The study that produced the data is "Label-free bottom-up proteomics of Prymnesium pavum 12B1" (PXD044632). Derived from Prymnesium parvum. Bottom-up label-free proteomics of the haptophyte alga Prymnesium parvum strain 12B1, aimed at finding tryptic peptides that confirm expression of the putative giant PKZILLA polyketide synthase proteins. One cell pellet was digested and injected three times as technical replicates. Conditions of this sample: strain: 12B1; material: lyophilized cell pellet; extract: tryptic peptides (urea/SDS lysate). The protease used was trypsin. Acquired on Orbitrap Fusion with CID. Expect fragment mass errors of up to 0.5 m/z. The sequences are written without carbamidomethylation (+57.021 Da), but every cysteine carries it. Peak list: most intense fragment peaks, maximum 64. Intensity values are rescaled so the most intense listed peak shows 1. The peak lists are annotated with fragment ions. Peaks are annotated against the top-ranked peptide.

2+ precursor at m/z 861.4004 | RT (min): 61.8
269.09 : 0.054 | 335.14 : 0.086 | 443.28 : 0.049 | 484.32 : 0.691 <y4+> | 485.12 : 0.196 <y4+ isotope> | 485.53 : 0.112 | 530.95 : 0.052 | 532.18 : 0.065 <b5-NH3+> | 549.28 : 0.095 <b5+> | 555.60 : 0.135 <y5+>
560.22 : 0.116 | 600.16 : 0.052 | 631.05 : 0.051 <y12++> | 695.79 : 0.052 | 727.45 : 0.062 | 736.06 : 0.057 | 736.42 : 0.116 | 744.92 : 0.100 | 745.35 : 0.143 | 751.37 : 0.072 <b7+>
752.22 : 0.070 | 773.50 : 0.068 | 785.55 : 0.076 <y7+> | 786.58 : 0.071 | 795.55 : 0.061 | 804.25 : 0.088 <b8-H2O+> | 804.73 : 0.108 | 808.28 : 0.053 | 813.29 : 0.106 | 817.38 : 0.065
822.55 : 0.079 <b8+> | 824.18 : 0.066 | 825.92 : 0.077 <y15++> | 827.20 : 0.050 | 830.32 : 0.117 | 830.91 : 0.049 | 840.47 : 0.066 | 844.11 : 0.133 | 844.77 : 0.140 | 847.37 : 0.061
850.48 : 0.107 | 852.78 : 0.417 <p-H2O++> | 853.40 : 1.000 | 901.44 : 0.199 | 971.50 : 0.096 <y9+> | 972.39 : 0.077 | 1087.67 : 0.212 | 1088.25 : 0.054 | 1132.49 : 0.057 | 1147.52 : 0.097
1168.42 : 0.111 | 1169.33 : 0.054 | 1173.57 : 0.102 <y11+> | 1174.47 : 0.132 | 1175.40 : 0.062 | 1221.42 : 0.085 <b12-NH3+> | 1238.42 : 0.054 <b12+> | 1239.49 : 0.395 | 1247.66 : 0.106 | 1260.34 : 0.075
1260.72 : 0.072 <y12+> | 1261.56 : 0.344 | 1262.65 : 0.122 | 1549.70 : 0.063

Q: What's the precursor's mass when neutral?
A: Evaluating 2 × (m/z − 1.00728) gives 1720.786 Da.

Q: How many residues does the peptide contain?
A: 16 amino acid residues.

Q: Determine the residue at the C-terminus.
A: R, arginine.

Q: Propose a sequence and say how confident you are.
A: AYVQSSDADDDAPVLR (prob. 0.99)

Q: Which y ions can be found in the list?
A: y4, y5, y7, y9, y11, y12 and y15.

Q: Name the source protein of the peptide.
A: MORN repeat-containing protein 5 (AB1Y20_019386, A0AB34JUG0), residues 141 to 156.

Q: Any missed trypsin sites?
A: Count: 0.

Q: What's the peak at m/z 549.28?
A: That's b5+ at m/z 549.28, in other words the first 5 residues (AYVQS), charge 1+.